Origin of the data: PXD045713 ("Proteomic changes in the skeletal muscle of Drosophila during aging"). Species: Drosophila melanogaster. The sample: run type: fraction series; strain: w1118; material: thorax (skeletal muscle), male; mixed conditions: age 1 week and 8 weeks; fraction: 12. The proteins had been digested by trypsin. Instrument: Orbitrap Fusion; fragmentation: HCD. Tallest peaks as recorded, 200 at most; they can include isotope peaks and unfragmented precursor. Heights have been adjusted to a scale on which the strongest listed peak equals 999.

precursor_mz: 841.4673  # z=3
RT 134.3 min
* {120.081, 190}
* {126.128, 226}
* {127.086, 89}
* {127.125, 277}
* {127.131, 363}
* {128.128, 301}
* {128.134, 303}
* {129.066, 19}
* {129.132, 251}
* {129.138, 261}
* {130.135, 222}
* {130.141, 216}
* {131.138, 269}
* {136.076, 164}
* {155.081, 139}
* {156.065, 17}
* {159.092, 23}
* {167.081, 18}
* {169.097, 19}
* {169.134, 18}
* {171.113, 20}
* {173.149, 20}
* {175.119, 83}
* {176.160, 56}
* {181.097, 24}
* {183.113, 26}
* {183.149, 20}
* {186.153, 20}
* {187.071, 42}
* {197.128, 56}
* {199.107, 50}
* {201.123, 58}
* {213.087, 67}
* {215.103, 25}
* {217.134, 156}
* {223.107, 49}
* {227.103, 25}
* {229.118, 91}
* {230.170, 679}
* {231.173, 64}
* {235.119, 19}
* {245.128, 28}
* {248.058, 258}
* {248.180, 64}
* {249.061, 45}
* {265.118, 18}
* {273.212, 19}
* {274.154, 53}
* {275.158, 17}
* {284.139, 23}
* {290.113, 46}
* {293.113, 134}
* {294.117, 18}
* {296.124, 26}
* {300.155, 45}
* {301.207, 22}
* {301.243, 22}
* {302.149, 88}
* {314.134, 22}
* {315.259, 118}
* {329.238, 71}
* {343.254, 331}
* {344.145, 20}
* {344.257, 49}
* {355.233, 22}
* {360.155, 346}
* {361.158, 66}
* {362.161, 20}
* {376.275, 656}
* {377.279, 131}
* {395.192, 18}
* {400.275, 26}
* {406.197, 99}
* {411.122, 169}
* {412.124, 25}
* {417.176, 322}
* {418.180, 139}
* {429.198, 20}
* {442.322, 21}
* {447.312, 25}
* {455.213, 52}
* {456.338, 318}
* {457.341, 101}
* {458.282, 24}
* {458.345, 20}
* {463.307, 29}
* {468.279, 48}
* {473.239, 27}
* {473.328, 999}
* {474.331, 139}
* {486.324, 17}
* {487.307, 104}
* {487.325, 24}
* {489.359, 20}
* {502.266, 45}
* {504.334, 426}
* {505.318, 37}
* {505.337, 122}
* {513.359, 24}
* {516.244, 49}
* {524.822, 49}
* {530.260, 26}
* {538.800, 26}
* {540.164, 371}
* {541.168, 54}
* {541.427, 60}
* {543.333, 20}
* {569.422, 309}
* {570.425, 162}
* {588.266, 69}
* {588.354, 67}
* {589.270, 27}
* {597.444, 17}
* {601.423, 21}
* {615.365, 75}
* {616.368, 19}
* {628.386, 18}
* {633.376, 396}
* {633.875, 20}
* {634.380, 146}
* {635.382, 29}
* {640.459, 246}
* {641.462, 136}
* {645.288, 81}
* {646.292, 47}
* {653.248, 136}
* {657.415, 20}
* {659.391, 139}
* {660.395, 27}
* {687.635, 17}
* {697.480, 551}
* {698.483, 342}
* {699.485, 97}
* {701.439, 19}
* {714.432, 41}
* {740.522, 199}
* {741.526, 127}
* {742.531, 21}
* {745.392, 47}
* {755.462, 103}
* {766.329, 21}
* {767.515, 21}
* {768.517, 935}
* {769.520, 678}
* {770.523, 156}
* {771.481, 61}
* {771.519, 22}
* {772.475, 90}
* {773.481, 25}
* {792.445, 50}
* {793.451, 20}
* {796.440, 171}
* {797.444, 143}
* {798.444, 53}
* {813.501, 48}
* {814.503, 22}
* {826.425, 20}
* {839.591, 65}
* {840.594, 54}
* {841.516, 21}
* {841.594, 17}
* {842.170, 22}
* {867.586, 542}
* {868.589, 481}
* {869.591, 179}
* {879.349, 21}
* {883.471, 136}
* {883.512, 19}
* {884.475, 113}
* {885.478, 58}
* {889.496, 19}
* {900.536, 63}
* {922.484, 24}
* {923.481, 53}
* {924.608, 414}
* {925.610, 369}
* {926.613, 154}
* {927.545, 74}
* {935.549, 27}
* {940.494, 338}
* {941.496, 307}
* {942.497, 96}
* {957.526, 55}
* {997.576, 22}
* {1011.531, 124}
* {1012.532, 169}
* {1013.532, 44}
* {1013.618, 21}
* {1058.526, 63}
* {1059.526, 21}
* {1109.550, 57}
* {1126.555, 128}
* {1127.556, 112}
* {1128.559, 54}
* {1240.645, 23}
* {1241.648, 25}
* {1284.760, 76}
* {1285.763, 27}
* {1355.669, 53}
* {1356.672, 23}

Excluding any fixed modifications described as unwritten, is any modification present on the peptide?
Yes. Modification list: a TMT 6/10/11-plex tag on the N-terminus and a TMT 6/10/11-plex tag on K20.

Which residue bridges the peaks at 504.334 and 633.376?
The peaks are 129.042 apart, matching glutamate (E) with residue mass 129.043.

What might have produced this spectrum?
[TMT6plex]-ILLAGAVGPFDLDAGSYEQK[TMT6plex]
Probability correct: 99%
Next best: nothing close

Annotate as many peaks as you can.
768.517 b6, 230.170 whole tag, 769.520 b6 iso1, 376.275 y1, 697.480 b5, 867.586 b7, 868.589 b7 iso1, 504.334 y2, 924.608 b8, 633.376 y3, 925.610 b8 iso1, 127.131 reporter ion, 360.155 internal-PFD, 698.483 b5 iso1, 940.494 y6, 343.254 b1, 417.176 internal-GPFD, 456.338 b2, 569.422 b3, 941.496 y6 iso1, 128.134 reporter ion, 128.128 reporter ion, 127.125 reporter ion, 131.138 reporter ion, 129.138 reporter ion, 129.132 reporter ion, 640.459 b4, 126.128 reporter ion, 130.135 reporter ion, 130.141 reporter ion, 740.522 a6, 120.081 F immonium, 869.591 b7 iso2, 796.440 y4, 136.076 Y immonium, 570.425 b3 iso1, 217.134 internal-PF-CO, 770.523 b6 iso2, 926.613 b8 iso2, 634.380 y3 iso1, 797.444 y4 iso1, 155.081 internal-GP, 418.180 internal-GPFD iso1, 641.462 b4 iso1, 883.471 y5, 293.113 internal-YE, 377.279 y1 iso1, 1126.555 y8, 741.526 a6 iso1, 1011.531 y7, 505.337 y2 iso1, 315.259 a1, 884.475 y5 iso1, 1127.556 y8 iso1, 487.307 y2-NH3, 457.341 b2 iso1, 699.485 b5 iso2, 942.497 y6 iso2, 229.118 internal-DL, 127.086 internal-GP-CO, 302.149 internal-GPF, 615.365 y3-H2O, 588.266 internal-PFDLD, 361.158 internal-PFD iso1, 839.591 a7, 231.173 whole tag iso1, 541.427 a3, 201.123 internal-DL-CO, 885.478 y5 iso2, 1128.559 y8 iso2, 840.594 a7 iso1, 798.444 y4 iso2, 344.257 b1 iso1, 300.155 internal-LDA, 187.071 internal-DA, 635.382 y3 iso2, 245.128 internal-PF, 589.270 internal-PFDLD iso1, 473.239 internal-PFDL, 922.484 y6-H2O, 771.519 b6 iso3, 355.233 internal-LLAG, 742.531 a6 iso2, 171.113 internal-AV, 344.145 internal-DLD, 362.161 internal-PFD iso2, 458.345 b2 iso2, 129.066 internal-AG, 616.368 y3-H2O iso1, 294.117 internal-YE iso1, 265.118 internal-YE-CO, 486.324 y2-H2O, 841.594 a7 iso2

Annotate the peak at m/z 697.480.
m/z 697.480 corresponds to b5, i.e. the first 5 residues (ILLAG), charge 1+.

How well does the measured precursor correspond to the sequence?
From the calculated m/z, 841.4684, an error of -1.3 ppm follows.

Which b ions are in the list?
b1, b2, b3, b4, b5, b6, b7 and b8.

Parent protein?
Hat-trick, isoform D (htk, Q9VWP5), residues 1712 to 1731.